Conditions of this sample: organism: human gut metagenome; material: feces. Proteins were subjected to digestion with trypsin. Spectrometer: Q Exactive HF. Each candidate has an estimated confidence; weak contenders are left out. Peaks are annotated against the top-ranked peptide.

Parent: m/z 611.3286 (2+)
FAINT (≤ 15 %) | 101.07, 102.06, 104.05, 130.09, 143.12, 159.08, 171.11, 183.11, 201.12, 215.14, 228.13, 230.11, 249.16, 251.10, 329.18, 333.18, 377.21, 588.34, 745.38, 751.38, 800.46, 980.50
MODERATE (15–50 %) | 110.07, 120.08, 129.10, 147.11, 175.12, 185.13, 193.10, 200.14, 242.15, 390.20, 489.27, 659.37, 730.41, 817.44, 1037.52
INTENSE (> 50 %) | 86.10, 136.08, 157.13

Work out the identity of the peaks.
Imm-L/I (86.10); Imm-E (102.06); y1-H2O (129.10); y1-NH3 (130.09); Imm-Y (136.08); int. LG-CO (143.12); y1 (147.11); a2 (157.13); int. SA (159.08); int. LG (171.11); b2 (185.13); int. SAA (230.11); b3 (242.15); int. YS (251.10); int. SAAV (329.18); y3 (333.18); y4 (390.20); y5 (489.27); y6 (588.34); y7 (659.37); y8 (730.41); y9 (817.44); y10 (980.50); y11 (1037.52)

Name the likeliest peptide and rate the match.
ALGYSAAVVGGEK - 99%

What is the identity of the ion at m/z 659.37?
Ion: y7. m/z: 659.37. Corresponds to the last 7 residues (AVVGGEK), charge 1+.

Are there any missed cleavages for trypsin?
It has none.